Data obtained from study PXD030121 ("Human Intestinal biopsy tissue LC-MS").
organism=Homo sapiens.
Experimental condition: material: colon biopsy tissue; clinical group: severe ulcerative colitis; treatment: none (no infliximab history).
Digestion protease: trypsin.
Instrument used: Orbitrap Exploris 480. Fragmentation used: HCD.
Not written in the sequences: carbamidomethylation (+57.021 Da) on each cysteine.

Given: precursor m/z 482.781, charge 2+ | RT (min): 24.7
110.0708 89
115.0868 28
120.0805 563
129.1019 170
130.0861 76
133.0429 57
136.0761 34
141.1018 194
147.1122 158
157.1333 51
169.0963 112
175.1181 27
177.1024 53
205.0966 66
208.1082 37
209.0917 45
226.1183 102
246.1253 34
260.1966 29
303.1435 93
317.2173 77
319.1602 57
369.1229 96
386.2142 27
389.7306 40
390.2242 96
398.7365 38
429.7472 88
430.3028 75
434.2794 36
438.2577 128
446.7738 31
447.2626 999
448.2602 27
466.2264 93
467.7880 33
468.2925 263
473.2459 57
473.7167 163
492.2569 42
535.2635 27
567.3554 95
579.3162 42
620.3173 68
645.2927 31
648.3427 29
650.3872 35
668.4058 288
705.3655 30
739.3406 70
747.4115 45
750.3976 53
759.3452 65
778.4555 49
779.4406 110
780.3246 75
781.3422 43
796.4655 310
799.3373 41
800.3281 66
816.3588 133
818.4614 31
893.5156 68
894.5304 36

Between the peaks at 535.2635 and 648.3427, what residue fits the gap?
Gap of 113.0792 observed, consistent with residue mass 113.0841 for leucine or isoleucine (L/I).

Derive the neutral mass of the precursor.
It is 963.547 Da, since (m/z − 1.00728) × 2 gives that value.

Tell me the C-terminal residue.
It is lysine (K).

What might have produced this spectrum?
#1 APQTHLGLK, probability 99%

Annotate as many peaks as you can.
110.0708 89 immonium H
115.0868 28 ?
120.0805 563 ?
129.1019 170 y1-H2O
130.0861 76 y1-NH3
133.0429 57 ?
136.0761 34 ?
141.1018 194 a2
147.1122 158 y1
157.1333 51 ?
169.0963 112 b2
175.1181 27 ?
177.1024 53 ?
205.0966 66 ?
208.1082 37 ?
209.0917 45 ?
226.1183 102 internal-PQ
246.1253 34 ?
260.1966 29 y2
303.1435 93 ?
317.2173 77 y3
319.1602 57 ?
369.1229 96 ?
386.2142 27 ?
389.7306 40 y7-H2O++
390.2242 96 y7-NH3++
398.7365 38 y7++
429.7472 88 ?
430.3028 75 y4
434.2794 36 ?
438.2577 128 y8-H2O++
446.7738 31 ?
447.2626 999 y8++
448.2602 27 ?
466.2264 93 ?
467.7880 33 ?
468.2925 263 ?
473.2459 57 ?
473.7167 163 ?
492.2569 42 ?
535.2635 27 b5
567.3554 95 y5
579.3162 42 ?
620.3173 68 ?
645.2927 31 ?
648.3427 29 b6
650.3872 35 ?
668.4058 288 y6
705.3655 30 b7
739.3406 70 ?
747.4115 45 ?
750.3976 53 ?
759.3452 65 ?
778.4555 49 y7-H2O
779.4406 110 y7-NH3
780.3246 75 ?
781.3422 43 ?
796.4655 310 y7
799.3373 41 ?
800.3281 66 ?
816.3588 133 ?
818.4614 31 ?
893.5156 68 y8
894.5304 36 ?

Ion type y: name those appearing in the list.
y1, y2, y3, y4, y5, y6, y7 and y8.